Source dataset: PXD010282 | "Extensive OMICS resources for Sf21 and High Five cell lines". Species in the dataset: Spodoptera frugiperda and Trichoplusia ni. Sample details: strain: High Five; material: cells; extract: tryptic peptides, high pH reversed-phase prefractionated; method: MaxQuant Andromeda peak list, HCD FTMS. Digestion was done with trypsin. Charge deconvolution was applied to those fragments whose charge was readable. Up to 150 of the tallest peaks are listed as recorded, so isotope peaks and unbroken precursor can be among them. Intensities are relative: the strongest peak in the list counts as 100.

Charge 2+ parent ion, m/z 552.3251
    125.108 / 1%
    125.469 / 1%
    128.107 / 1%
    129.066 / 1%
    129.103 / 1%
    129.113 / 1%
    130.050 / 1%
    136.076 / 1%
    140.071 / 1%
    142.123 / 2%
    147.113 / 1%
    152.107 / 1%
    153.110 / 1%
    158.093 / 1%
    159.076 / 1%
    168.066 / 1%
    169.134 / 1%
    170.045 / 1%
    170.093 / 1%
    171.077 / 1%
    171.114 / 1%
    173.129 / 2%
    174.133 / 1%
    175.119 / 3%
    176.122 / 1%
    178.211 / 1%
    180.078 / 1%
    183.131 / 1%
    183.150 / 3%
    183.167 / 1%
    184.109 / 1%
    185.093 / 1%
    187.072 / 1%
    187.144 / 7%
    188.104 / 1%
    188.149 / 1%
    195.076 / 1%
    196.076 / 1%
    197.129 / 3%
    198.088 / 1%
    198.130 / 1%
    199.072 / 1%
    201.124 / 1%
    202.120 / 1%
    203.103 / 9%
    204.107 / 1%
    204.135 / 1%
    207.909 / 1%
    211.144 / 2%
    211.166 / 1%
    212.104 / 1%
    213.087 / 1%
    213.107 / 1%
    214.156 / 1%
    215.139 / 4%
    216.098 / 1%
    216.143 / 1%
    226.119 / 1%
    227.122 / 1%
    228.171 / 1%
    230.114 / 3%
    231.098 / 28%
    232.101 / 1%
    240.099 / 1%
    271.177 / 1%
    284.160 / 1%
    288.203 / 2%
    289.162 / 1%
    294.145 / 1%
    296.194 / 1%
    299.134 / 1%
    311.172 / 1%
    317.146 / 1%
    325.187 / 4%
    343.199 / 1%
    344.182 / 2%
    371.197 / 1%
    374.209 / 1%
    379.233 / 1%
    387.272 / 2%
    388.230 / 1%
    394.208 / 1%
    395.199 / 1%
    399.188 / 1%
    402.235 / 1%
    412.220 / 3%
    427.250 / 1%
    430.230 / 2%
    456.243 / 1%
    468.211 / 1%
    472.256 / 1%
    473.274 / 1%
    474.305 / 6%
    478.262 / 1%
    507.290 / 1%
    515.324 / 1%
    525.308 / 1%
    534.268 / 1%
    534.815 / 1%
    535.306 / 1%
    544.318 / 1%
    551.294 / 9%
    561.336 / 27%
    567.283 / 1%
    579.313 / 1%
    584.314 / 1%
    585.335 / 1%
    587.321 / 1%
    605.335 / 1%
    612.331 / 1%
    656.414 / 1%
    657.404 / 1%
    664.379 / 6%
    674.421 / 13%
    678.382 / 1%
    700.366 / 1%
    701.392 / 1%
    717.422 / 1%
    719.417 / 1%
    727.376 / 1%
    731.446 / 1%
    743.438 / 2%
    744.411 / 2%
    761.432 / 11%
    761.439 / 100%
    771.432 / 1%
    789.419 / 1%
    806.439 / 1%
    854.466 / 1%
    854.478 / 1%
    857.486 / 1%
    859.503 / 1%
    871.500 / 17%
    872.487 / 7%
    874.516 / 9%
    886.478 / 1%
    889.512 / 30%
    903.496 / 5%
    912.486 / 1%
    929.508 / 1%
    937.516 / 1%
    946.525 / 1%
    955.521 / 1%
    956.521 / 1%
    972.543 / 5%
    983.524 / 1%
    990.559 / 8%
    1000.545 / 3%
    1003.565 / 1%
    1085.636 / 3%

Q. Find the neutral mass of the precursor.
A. Result 1102.636 Da; calc: (m/z − 1.00728) × 2.

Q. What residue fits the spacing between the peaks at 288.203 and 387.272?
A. Taking the difference yields 99.069, in agreement with valine (V), residue mass 99.068.

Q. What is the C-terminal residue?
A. Arginine (R).

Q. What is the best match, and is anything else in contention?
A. {"LTQSISSVLR": 0.99}

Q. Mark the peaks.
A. 129.11 imm R | 158.09 y1-NH3 | 173.13 internal SI-CO | 174.13 internal SI-CO M+1 | 175.12 y1 | 176.12 y1 M+1 | 187.14 a2 | 188.10 internal QS-CO | 188.15 a2 M+1 | 197.13 b2-H2O | 198.09 internal QS-H2O | 198.13 b2-H2O M+1 | 201.12 internal SI | 202.12 internal TQ-CO | 212.10 internal TQ-H2O | 213.11 internal TQ-H2O M+1 | 215.14 b2 | 216.10 internal QS | 216.14 b2 M+1 | 230.11 internal TQ | 271.18 y2-NH3 | 288.20 y2 | 299.13 internal TQS-H2O | 317.15 internal TQS | 325.19 b3-H2O | 343.20 b3 | 387.27 y3 | 402.24 a4 | 412.22 b4-H2O | 430.23 b4 | 474.31 y4 | 525.31 b5-H2O | 561.34 y5 | 612.33 b6-H2O | 656.41 y6-H2O | 674.42 y6 | 743.44 y7-H2O | 871.50 y8-H2O | 872.49 y8-NH3 | 889.51 y8 | 972.54 y9-H2O | 990.56 y9

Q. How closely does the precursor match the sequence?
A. We calculate m/z 552.3246, so the error is +0.9 ppm.

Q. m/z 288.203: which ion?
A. m/z 288.203 is y2: the last 2 residues (LR), charge 1+.

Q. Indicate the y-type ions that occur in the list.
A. y1, y2, y3, y4, y5, y6, y8 and y9.

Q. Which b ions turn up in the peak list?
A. b2, b3 and b4.